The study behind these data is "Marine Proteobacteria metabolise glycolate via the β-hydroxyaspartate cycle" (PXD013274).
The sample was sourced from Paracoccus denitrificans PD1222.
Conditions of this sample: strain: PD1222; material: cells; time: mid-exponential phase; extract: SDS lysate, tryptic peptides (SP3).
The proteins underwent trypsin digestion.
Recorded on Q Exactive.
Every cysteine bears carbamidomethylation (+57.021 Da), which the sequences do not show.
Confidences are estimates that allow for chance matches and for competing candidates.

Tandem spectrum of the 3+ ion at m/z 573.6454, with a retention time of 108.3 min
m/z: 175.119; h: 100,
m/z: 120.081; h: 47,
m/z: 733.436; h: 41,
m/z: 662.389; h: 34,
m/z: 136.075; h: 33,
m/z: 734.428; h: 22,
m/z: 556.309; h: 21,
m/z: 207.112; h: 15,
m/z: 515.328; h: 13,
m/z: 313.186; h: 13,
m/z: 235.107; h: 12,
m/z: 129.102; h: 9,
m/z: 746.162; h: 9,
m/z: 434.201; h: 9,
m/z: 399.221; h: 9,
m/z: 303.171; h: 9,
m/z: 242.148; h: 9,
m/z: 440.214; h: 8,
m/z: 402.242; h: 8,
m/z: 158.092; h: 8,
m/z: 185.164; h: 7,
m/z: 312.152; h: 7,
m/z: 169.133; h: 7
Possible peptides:
1) AYQAPVDQIAFILNR	99%
Chemical formula: C79H123N21O22
Calculated mass: 1717.9152 Da
Order not shown by the fragments: A1-Y2, Q3-A4, P5-I9, L13-N14
Interpreted peaks:
  175.119 y(1)
  402.242 y(3)
  515.328 y(4)
  662.389 y(5)
  733.436 y(6)
  235.107 b(2)
  434.201 b(4)
  158.092 y(1)-NH3
  207.112 a(2)
  242.148 int. QI
  312.152 int. PVD
  313.186 int. QIA
  440.214 int. PVDQ
  120.081 immonium F
  136.075 immonium Y